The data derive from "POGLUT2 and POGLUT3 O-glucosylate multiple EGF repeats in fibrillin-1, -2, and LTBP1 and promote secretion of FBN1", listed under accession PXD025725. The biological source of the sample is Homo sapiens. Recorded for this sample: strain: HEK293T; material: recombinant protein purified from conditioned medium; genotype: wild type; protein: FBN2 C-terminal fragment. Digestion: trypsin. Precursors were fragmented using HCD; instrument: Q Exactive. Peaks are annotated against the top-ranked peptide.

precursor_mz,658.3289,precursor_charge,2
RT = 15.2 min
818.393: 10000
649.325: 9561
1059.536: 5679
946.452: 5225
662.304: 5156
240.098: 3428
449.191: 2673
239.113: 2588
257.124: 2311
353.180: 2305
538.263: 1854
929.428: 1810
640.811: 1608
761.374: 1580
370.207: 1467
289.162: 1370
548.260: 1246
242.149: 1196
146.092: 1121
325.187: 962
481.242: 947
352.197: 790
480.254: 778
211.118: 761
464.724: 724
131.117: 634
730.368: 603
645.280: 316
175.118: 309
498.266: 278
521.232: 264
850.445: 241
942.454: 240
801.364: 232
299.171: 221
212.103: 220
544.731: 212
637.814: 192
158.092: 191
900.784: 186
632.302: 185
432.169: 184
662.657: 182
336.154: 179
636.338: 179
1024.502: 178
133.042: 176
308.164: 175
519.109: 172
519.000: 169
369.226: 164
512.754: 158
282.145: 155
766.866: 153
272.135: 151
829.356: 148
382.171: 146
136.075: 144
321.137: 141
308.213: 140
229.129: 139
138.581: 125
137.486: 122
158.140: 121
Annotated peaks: 175.118: y1; 289.162: y3; 449.191: y4; 548.260: y5; 662.304: y6; 761.374: y7; 818.393: y8; 946.452: y9; 1059.536: y10; 257.124: b2; 370.207: b3; 498.266: b4; 158.092: y1-NH3; 272.135: y3-NH3; 432.169: y4-NH3; 645.280: y6-NH3; 801.364: y8-NH3; 929.428: y9-NH3; 239.113: b2-H2O; 240.098: b2-NH3; 352.197: b3-H2O; 353.180: b3-NH3; 480.254: b4-H2O; 481.242: b4-NH3; 538.263: b5-NH3; 850.445: b8-NH3; 229.129: a2; 649.325: precursor-H2O²⁺; 242.149: int QL; 299.171: int LQG; 133.042: C(cam) immonium
Proposed peptide: QQLQGVNVC(cam)GGR (secure, 99%)
Formula: C52H90N20O18S | Monoisotopic mass: 1314.6463 Da | Error: -2.3 ppm | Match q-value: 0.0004 | Protein match: Latent-transforming growth factor beta-binding protein 1 (LTBP1, Q14766) | Taxon: Homo sapiens | Neutral mass: 1314.643 Da | Order not fixed by the main ion series: none